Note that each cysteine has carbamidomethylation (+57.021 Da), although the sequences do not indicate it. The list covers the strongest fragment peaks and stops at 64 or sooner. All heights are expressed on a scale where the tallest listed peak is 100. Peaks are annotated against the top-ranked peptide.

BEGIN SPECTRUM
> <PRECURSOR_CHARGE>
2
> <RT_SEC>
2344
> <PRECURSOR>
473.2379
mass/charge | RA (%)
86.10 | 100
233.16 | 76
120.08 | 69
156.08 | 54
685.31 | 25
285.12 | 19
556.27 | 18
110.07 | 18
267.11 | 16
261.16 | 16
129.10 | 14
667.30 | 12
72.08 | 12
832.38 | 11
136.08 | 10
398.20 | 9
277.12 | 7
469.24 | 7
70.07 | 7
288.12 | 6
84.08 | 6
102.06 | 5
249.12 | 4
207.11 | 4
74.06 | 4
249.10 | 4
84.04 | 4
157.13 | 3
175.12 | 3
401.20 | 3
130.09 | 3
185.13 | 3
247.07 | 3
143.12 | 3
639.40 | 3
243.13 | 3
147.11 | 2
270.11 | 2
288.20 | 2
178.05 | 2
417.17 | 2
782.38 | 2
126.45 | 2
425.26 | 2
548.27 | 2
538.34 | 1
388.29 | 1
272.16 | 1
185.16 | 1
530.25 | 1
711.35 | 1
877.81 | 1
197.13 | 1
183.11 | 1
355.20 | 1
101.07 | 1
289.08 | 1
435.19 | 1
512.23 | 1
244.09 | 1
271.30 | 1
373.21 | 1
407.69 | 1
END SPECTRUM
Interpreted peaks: 156.08 [y1], 285.12 [y2], 398.20 [y3], 469.24 [y4], 556.27 [y5], 685.31 [y6], 832.38 [y7], 261.16 [b2], 548.27 [b5], 267.11 [y2-H2O], 667.30 [y6-H2O], 407.69 [y7-H2O++], 233.16 [a2], 157.13 [internal-AL-CO], 185.13 [internal-AL], 243.13 [internal-LE], 249.12 [internal-FE-CO], 270.11 [internal-ESA-H2O], 272.16 [internal-SAL], 277.12 [internal-FE], 288.12 [internal-ESA], 401.20 [internal-ESAL], 435.19 [internal-FESA], 84.04 [imm. E-H2O], 86.10 [imm. L/I], 102.06 [imm. E], 110.07 [imm. H], 120.08 [imm. F]
Possible sequences:
- LFESALEH (prob. 99%)
Matched intensity: 82%; Bond coverage: 7 of 7; Protein's organism: Sordaria macrospora; Stretches of unproven order: none

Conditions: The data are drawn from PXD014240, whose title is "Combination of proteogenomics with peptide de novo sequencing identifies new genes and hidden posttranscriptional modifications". This sample is of Sordaria macrospora origin. Recorded for this sample: strain: R19027 (wild type); genotype: wild type; genome: PRJNA391581; material: mycelium; time: 7 days; medium: BMM liquid medium; method: trypsin digestion, pH 8. Proteins were digested with trypsin.